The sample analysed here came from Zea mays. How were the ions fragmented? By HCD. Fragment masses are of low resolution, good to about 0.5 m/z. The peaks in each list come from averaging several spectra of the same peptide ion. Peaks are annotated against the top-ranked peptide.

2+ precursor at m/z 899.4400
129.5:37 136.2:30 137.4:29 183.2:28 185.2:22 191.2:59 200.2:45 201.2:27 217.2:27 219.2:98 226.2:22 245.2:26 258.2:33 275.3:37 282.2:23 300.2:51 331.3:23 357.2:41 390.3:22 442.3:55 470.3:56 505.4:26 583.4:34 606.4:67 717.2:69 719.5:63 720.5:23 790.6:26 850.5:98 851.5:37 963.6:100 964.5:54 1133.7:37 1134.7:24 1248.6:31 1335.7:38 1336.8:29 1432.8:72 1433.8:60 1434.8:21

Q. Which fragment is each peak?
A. y2 (275.3), y3 (390.3), y4 (505.4), y5 (606.4), y6 (719.5), y7 (850.5), y8 (963.6), y10 (1133.7), y11 (1248.6), y12 (1335.7), y13 (1432.8), y13(2+) (717.2), y14(2+) (790.6), b2 (219.2), y2-NH3 (258.2), a2 (191.2), y6 13C (720.5), y7 13C (851.5), y8 13C (964.5), y10 13C (1134.7), y12 13C (1336.8), y13 13C (1433.8)

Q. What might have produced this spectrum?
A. FAFPSDGIIMLTDDQK
Chance of being right: 99%

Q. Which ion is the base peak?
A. m/z 963.6 corresponds to y8, i.e. the last 8 residues (IMLTDDQK), charge 1+.

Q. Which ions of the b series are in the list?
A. b2.